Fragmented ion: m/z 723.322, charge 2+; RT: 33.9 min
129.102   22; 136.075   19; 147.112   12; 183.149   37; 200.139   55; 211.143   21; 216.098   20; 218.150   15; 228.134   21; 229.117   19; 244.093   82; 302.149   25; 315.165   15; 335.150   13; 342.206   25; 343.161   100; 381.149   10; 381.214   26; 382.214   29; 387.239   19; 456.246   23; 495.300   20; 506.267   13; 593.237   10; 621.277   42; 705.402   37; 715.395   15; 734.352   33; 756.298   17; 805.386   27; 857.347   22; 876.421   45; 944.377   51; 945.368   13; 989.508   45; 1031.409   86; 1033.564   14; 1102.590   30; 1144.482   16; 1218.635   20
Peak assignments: 335.150 [y2], 593.237 [y4], 756.298 [y5], 857.347 [y6], 944.377 [y7], 1031.409 [y8], 621.277 [y10 2+], 302.149 [b3], 136.075 [immonium Y]
Peptide matches:
1. FGPLSSTYEEC[Carbamidomethyl]R - very high
Formula: C62H92N16O22S
Matched intensity: 25%
From protein: Dipeptidyl peptidase 3 (PSYICH_LOCUS7963, A0A9P0CVY9)
Residues: 485-496
Taxon: Psylliodes chrysocephalus

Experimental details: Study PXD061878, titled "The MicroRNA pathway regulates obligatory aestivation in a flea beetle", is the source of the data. Organism: Psylliodes chrysocephalus. The sample: material: whole body, adult females (pool of 4). The protease used was trypsin. Which instrument and fragmentation? Q Exactive and HCD.